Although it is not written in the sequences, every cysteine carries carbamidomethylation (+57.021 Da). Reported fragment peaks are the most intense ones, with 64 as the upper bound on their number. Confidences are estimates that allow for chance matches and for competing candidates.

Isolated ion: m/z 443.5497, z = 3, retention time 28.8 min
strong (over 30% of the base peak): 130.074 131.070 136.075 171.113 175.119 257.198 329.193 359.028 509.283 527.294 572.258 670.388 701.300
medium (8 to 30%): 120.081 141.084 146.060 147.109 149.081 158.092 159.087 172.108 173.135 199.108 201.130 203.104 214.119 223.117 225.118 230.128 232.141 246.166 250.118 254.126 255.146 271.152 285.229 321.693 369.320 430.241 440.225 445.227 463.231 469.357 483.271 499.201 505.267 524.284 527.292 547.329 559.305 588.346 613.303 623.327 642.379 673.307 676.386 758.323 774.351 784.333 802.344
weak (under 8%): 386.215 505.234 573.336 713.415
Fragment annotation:
175.12: y1
232.14: y2
329.19: y3
430.24: y4
527.29: y5
271.15: b2
572.26: b4
701.30: b5
802.34: b6
158.09: y1-NH3
509.28: y5-H2O
255.15: y5-H2O^2+
254.13: b2-NH3
784.33: b6-H2O
673.31: a5
774.35: a6
Top hit: NRWDETPTPGR
Reliability: almost certain, 99%
Alternative assignments: -
Mods: none; Formula: C56H85N19O19; Theoretical neutral mass: 1327.6269 Da; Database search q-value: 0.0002; Neutral mass: 1327.627 Da

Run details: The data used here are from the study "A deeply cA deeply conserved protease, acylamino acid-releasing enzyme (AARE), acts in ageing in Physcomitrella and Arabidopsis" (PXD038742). Sample conditions: organism: Physcomitrella patens. Protease: trypsin. These spectra were measured on Q Exactive.